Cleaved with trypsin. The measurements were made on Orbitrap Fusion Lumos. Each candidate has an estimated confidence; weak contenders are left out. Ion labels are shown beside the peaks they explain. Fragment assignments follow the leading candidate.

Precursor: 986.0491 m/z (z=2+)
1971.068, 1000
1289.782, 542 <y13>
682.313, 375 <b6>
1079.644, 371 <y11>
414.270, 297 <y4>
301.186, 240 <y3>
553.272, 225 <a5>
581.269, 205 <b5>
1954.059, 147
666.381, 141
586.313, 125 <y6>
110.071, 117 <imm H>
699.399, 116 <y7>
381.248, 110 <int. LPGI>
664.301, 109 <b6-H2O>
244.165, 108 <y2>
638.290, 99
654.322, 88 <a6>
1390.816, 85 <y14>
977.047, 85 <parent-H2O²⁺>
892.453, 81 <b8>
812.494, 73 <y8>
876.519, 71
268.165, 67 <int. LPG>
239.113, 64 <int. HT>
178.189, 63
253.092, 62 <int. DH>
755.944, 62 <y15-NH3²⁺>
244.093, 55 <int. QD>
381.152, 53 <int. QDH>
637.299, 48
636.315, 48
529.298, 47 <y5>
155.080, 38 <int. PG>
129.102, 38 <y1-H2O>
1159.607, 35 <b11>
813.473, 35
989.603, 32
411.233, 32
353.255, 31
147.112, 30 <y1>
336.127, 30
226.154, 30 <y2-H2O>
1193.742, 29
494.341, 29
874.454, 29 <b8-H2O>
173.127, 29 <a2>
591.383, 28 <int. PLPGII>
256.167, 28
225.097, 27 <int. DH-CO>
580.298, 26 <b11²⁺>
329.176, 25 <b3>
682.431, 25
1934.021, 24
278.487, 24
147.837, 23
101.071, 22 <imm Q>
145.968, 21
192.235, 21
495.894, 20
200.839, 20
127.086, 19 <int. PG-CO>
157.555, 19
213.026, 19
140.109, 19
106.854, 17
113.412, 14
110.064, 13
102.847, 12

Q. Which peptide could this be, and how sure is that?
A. SLQDHTPLPGIIIGDIGPK (high)

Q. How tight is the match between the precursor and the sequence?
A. Calc. m/z 986.0491, error 0.0 ppm.

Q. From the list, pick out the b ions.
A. b3, b5, b6, b8 and b11.

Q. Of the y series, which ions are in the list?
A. y1, y2, y3, y4, y5, y6, y7, y8, y11, y13 and y14.